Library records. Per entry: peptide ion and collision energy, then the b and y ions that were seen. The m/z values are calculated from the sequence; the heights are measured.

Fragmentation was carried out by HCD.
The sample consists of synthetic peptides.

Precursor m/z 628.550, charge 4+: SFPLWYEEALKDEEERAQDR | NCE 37
175.119, 58 y1;
235.108, 18 b2;
290.146, 4 y2;
332.160, 4 b3;
387.696, 25 y6(2+);
425.869, 2 y10(3+);
452.218, 7 y7(2+);
487.243, 2 y12(3+);
489.242, 7 y4;
516.739, 35 y8(2+);
530.257, 2 y13(3+);
573.271, 5 y14(3+);
574.252, 33 y9(2+);
627.626, 19 y15(3+);
638.300, 35 y10(2+);
645.343, 2 y5;
674.986, 7 b16(3+);
689.652, 14 y16(3+);
694.842, 28 y11(2+);
727.347, 7 y17(3+);
730.360, 47 y12(2+);
759.698, 4 y18(3+);
774.385, 4 y6;
794.882, 47 y13(2+);
859.403, 77 y14(2+);
923.430, 4 b7;
940.935, 100 y15(2+);
1032.470, 5 y8;
1033.974, 44 y16(2+);
1090.516, 12 y17(2+)

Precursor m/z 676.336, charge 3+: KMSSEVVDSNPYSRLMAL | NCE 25
132.102, 62 y1;
203.139, 69 y2;
334.180, 5 y3;
381.197, 8 b7(2+);
438.710, 7 b8(2+);
447.264, 4 y4;
475.760, 100 y8(2+);
482.226, 6 b9(2+);
532.781, 4 y9(2+);
539.248, 9 b10(2+);
563.249, 13 b5;
587.774, 7 b11(2+);
603.365, 6 y5;
662.318, 43 b6;
690.397, 29 y6;
761.386, 33 b7;
790.872, 12 b14(2+);
847.414, 43 b15(2+);
853.460, 21 y7;
876.413, 26 b8;
912.935, 68 b16(2+);
948.453, 53 b17(2+);
950.513, 91 y8;
963.445, 20 b9;
1077.488, 30 b10;
1151.588, 4 y10

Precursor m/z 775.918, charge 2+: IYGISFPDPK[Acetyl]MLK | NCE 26
147.113, 2 y1;
260.197, 2 y2;
277.155, 25 b2;
334.176, 61 b3;
391.237, 3 y3;
435.741, 5 y7(2+);
447.260, 8 b4;
509.276, 4 y8(2+);
534.292, 4 b5;
658.396, 45 y5;
681.361, 6 b6;
719.376, 5 y12(2+);
773.423, 4 y6;
870.475, 100 y7;
1017.544, 31 y8;
1104.576, 97 y9;
1217.660, 7 y10;
1274.681, 45 y11;
1437.745, 3 y12

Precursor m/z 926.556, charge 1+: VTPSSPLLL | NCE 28
201.123, 2 b2;
245.186, 11 y2;
298.176, 9 b3;
358.270, 2 y3;
385.208, 3 b4;
455.323, 98 y4;
472.240, 7 b5;
542.355, 16 y5;
569.293, 3 b6;
682.377, 12 b7;
726.440, 100 y7;
795.461, 27 b8;
827.487, 6 y8

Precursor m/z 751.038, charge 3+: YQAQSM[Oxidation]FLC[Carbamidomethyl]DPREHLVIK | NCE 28
147.113, 14 y1;
260.197, 18 y2;
292.129, 97 b2;
359.265, 8 y3;
363.166, 20 b3;
472.349, 3 y4;
491.225, 5 b4;
496.306, 100 y8(2+);
633.835, 10 y10(2+);
690.377, 9 y11(2+);
763.911, 13 y12(2+);
837.429, 11 y13(2+);
880.945, 38 y14(2+);
944.974, 15 y15(2+);
980.493, 82 y16(2+);
991.605, 50 y8;
996.459, 3 b16(2+);
1044.522, 3 y17(2+);
1260.502, 5 b10;
1266.662, 3 y10

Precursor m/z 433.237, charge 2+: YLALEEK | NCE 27
147.113, 3 y1;
276.155, 12 y2;
277.155, 20 b2;
348.192, 4 b3;
405.198, 6 y3;
518.282, 12 y4;
589.319, 100 y5;
590.318, 18 b5;
702.403, 27 y6

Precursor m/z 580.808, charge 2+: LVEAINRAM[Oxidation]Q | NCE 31
147.076, 15 y1;
213.160, 62 b2;
294.112, 10 y2;
342.202, 19 b3;
365.149, 4 y3;
413.239, 17 b4;
474.732, 4 y8(2+);
521.250, 8 y4;
524.266, 4 y9(2+);
635.293, 44 y5;
748.377, 31 y6;
796.468, 6 b7;
819.414, 38 y7;
867.505, 4 b8;
948.457, 100 y8;
1014.540, 10 b9;
1047.525, 6 y9

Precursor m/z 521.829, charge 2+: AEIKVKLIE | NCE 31
148.060, 42 y1;
201.087, 100 b2;
261.145, 39 y2;
314.171, 11 b3;
365.247, 11 y6(2+);
391.760, 23 b7(2+);
421.789, 50 y7(2+);
442.266, 7 b4;
448.302, 18 b8(2+);
486.310, 11 y8(2+);
502.324, 21 y4;
541.334, 23 b5;
601.392, 48 y5;
669.429, 16 b6;
729.487, 59 y6;
782.513, 49 b7;
842.571, 34 y7;
895.598, 10 b8

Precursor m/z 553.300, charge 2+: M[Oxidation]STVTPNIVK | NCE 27
147.113, 28 y1;
235.075, 88 b2;
246.181, 31 y2;
336.122, 16 b3;
435.191, 6 b4;
536.238, 6 b5;
570.361, 78 y5;
671.409, 100 y6;
747.334, 3 b7;
770.477, 78 y7;
871.525, 81 y8;
958.557, 31 y9

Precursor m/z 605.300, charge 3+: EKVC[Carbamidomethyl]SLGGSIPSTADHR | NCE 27
175.119, 2 y1;
258.145, 1 b2;
312.178, 17 y2;
357.213, 2 b3;
392.191, 100 y7(2+);
427.205, 2 y3;
448.733, 3 y8(2+);
459.721, 5 b9(2+);
498.242, 4 y4;
516.263, 2 b10(2+);
517.244, 1 b4;
549.270, 2 y11(2+);
599.290, 20 y5;
605.812, 6 y12(2+);
686.322, 12 y6;
717.360, 2 b6;
729.344, 4 y14(2+);
774.381, 2 b7;
778.878, 6 y15(2+);
783.374, 97 y7;
831.403, 2 b8;
896.458, 1 y8;
918.435, 29 b9;
1031.519, 21 b10